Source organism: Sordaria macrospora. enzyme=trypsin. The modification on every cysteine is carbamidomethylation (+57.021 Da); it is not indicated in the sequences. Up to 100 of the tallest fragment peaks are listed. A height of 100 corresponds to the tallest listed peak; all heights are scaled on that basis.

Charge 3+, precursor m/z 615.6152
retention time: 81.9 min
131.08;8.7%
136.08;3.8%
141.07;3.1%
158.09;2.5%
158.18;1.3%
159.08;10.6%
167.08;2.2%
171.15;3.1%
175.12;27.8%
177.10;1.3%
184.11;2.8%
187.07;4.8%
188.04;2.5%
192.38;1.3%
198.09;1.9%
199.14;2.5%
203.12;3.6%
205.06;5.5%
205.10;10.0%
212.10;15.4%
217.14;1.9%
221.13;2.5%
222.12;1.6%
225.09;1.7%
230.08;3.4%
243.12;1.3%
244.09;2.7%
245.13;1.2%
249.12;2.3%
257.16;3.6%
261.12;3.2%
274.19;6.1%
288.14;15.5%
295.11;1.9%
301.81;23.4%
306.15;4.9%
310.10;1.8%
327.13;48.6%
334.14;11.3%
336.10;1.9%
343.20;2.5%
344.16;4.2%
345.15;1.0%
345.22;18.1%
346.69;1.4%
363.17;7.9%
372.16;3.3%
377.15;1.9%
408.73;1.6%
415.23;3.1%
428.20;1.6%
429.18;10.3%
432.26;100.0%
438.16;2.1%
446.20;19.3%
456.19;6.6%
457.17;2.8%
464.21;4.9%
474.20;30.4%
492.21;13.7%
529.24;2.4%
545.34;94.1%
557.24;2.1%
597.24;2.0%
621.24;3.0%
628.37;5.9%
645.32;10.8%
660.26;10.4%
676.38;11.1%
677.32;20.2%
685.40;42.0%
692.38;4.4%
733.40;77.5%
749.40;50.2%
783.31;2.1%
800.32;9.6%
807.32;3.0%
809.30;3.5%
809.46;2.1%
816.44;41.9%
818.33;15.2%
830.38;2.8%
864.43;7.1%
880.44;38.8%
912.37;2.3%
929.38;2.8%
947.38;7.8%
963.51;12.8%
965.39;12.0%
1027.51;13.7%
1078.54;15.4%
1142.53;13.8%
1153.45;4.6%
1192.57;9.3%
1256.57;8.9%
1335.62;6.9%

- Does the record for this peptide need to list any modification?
  Yes. The peptide carries the following: oxidation on M12.

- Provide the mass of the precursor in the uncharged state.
  The calculation (m/z − 1.00728) × 3 returns 1843.824 Da.

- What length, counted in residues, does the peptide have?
  Length: 17 residues.

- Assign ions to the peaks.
  175.12 → y1 +R
274.19 → y2 +V
345.22 → y3 +A
432.26 → y4 +S
545.34 → y5 +I
692.38 → y6 +M[+15.9949]
346.69 → y6++
749.40 → y7 +G
880.44 → y8 +M
1027.51 → y9 +F
1142.53 → y10 +D
1256.57 → y11 +N
677.32 → y12++ +P
159.08 → b2 +GT
306.15 → b3 +F
363.17 → b4 +G
492.21 → b5 +E
818.33 → b8 +PND
965.39 → b9 +F
158.09 → y1-NH3
257.16 → y2-NH3
415.23 → y4-NH3
685.40 → y7-CH4SO
816.44 → y8-CH4SO
963.51 → y9-CH4SO
1078.54 → y10-CH4SO
1335.62 → y12-H2O
645.32 → y12-CH4SO++
141.07 → b2-H2O
288.14 → b3-H2O
474.20 → b5-H2O
800.32 → b8-H2O
947.38 → b9-H2O
131.08 → a2
464.21 → a5
177.10 → internal-FG-CO
184.11 → internal-PN-CO
187.07 → internal-GE
205.06 → internal-GM[+15.9949]
205.10 → internal-FG
212.10 → internal-PN
221.13 → internal-TF-CO
230.08 → internal-ND
249.12 → internal-TF
327.13 → internal-PND
334.14 → internal-FGE
336.10 → internal-MGM[+15.9949]
377.15 → internal-NDF

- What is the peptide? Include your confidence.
  1. GTFGEPNDFMGM[+15.9949]ISAVR (confidence 90%)
2. GTFGEPNDFM[+15.9949]GMISAVR (confidence 5%)
Localization is not certain.

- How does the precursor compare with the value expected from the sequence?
  We calculate m/z 615.6150, so the error is +0.3 ppm.

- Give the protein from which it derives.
  Alpha-1,4 glucan phosphorylase (SMACR_09126, A0A8S8ZGG3), residues 801 to 817.

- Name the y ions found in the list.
  y1, y2, y3, y4, y5, y6, y7, y8, y9, y10, y11 and y12.

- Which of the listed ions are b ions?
  b2, b3, b4, b5, b8 and b9.